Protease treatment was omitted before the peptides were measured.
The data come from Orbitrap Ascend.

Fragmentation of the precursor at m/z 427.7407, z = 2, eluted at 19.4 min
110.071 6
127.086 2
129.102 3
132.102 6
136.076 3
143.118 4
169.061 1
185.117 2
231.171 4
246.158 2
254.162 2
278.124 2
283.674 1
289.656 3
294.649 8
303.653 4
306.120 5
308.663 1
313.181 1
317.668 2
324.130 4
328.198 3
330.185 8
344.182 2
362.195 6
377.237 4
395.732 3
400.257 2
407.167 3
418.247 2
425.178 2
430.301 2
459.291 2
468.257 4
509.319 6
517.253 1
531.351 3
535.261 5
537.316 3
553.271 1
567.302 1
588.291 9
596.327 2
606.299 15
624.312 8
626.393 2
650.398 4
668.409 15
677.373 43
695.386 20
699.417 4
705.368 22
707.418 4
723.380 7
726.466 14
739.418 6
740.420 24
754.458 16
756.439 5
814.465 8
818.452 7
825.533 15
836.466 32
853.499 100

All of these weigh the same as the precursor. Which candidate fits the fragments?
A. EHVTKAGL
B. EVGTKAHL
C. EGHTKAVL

C = EGHTKAVL.

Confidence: very high, 99%
Identified fragments: {"110.071": "immonium H", "132.102": "y1", "169.061": "b2-H2O", "231.171": "y2", "303.653": "b6-H2O(2+)", "306.120": "b3-H2O", "324.130": "b3", "362.195": "b7(2+)", "400.257": "int TKAV", "407.167": "b4-H2O", "425.178": "b4", "430.301": "y4", "531.351": "y5", "535.261": "b5-H2O", "553.271": "b5", "606.299": "b6-H2O", "624.312": "b6", "650.398": "y6-H2O", "668.409": "y6", "695.386": "a7", "705.368": "b7-H2O", "707.418": "y7-H2O", "723.380": "b7"}